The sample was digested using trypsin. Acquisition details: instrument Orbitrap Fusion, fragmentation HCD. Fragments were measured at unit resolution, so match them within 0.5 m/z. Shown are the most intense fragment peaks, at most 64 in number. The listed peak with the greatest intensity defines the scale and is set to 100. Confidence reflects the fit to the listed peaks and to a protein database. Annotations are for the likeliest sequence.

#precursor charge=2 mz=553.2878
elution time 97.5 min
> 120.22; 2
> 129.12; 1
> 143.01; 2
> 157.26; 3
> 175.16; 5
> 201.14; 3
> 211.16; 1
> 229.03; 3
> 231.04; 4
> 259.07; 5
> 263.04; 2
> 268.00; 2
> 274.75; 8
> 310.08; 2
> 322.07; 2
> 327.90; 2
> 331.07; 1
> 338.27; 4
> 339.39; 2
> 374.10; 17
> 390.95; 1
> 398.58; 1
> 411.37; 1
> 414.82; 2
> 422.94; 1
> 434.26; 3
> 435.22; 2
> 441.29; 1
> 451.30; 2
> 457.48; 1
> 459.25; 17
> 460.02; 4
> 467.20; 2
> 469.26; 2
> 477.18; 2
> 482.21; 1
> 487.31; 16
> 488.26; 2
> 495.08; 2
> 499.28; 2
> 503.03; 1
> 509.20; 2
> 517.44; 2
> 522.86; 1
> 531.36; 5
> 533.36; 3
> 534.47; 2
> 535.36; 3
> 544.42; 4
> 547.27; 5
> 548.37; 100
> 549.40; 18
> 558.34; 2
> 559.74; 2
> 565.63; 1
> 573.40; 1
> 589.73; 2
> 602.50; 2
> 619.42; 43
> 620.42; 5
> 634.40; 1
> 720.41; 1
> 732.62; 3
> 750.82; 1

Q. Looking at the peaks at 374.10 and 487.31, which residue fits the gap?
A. Gap 113.21: leucine or isoleucine (L/I), residue mass 113.08.

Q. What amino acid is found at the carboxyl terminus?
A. R, arginine.

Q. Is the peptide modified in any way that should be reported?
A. Yes, this peptide carries cyclisation to pyroglutamate on the N-terminus.

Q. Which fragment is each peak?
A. y1 +R (175.16), y2 +Y (338.27), y4 +PL (548.37), y4²⁺ (274.75), y5 +A (619.42), y6 +L (732.62), b2 +(pyro)-QF (259.07), b3 +D (374.10), b4 +L (487.31), y3-NH3 (434.26), y4-NH3 (531.36), a4 (459.25), precursor-H2O²⁺ (544.42), b4 isotope (488.26), y4 isotope (549.40), y5 isotope (620.42)

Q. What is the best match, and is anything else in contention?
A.
1. (pyro)-QFDLAPLYR (0.99)

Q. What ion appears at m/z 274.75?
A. At m/z 274.75 the ion is y4²⁺, which denotes the last 4 residues (PLYR), charge 2+.

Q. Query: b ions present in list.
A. b2, b3 and b4.